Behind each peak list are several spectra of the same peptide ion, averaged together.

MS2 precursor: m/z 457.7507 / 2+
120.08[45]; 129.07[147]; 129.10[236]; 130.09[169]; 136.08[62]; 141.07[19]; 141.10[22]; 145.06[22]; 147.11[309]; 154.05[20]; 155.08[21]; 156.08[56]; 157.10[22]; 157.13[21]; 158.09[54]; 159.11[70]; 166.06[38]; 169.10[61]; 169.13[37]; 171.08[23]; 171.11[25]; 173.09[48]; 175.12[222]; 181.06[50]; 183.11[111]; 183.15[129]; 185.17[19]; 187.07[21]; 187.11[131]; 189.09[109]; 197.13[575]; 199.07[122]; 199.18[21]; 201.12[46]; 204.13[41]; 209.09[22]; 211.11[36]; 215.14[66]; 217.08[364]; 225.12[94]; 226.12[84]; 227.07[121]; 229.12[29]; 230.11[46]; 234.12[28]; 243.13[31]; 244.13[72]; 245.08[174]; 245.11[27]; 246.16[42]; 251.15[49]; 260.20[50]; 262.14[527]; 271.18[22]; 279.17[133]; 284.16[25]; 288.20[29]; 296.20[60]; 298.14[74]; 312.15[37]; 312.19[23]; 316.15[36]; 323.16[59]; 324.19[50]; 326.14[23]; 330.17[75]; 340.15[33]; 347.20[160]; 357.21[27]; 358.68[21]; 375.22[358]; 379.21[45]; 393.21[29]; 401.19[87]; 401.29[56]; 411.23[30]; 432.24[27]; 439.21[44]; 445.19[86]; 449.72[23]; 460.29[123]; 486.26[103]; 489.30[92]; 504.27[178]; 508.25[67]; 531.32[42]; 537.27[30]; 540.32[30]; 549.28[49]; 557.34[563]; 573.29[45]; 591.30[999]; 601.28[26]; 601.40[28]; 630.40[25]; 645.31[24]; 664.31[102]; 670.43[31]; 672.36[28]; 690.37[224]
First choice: EDIPITAR - 99%
Modifications: none | Molecular formula: C39H67N11O14 | Calculated monoisotopic mass: 913.4869 Da | Matched intensity: 23% | Cleavages seen: 6 of 7 | Residues the ladder does not order: E1-D2
Fragment annotation:
| m/z | ion |
|---|---|
| 158.09 | y1-NH3+ |
| 175.12 | y1+ |
| 217.08 | a2+ |
| 227.07 | b2-H2O+ |
| 245.08 | b2+ |
| 246.16 | y2+ |
| 279.17 | y5++ |
| 312.19 | internal PIT |
| 330.17 | a3+ |
| 340.15 | b3-H2O+ |
| 347.20 | y3+ |
| 460.29 | y4+ |
| 540.32 | y5-NH3+ |
| 557.34 | y5+ |
| 670.43 | y6+ |

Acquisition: Biological source: Escherichia coli. Peptides were fragmented with HCD.